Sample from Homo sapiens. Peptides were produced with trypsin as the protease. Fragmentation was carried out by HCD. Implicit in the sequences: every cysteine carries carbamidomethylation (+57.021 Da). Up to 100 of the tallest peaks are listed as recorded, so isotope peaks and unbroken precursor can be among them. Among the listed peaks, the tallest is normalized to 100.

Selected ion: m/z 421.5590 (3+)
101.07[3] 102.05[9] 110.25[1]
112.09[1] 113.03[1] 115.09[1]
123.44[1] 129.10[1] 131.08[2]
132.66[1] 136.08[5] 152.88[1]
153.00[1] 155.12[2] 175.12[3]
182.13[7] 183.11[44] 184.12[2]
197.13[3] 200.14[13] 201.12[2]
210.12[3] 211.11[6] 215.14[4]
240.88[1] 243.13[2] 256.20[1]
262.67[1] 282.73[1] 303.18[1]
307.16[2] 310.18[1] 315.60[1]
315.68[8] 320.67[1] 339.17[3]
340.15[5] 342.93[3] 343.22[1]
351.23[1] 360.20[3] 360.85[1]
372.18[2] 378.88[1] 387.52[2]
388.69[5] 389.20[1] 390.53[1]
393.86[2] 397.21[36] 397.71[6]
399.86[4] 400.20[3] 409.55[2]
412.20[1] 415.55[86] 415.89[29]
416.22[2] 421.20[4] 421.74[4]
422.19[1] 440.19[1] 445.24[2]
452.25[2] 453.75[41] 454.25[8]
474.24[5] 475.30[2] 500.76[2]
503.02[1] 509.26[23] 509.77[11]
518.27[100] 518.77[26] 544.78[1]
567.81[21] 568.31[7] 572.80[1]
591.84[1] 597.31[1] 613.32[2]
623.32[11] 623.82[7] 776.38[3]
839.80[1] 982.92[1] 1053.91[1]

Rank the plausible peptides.
QVELYRNGQR - 99%

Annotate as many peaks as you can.
175.12 (y1), 303.18 (y2), 360.20 (y3), 474.24 (y4), 315.68 (y5^2+), 397.21 (y6^2+), 453.75 (y7^2+), 518.27 (y8^2+), 567.81 (y9^2+), 544.78 (b9^2+), 613.32 (y5-17), 307.16 (y5-17^2+), 776.38 (y6-17), 388.69 (y6-17^2+), 445.24 (y7-17^2+), 509.26 (y8-18^2+), 210.12 (b2-18), 211.11 (b2-17), 339.17 (b3-18), 340.15 (b3-17), 452.25 (b4-18), 101.07 (a1), 200.14 (a2), 415.55 (parent-18^3+), 215.14 (int EL-28), 243.13 (int EL), 102.05 (imm(E)), 112.09 (imm(R-17)), 136.08 (imm(Y)), 389.20 (y6-17^2+ 13C), 397.71 (y6^2+ 13C), 415.89 (parent-18^3+ 13C), 454.25 (y7^2+ 13C), 509.77 (y8-18^2+ 13C), 518.77 (y8^2+ 13C), 568.31 (y9^2+ 13C)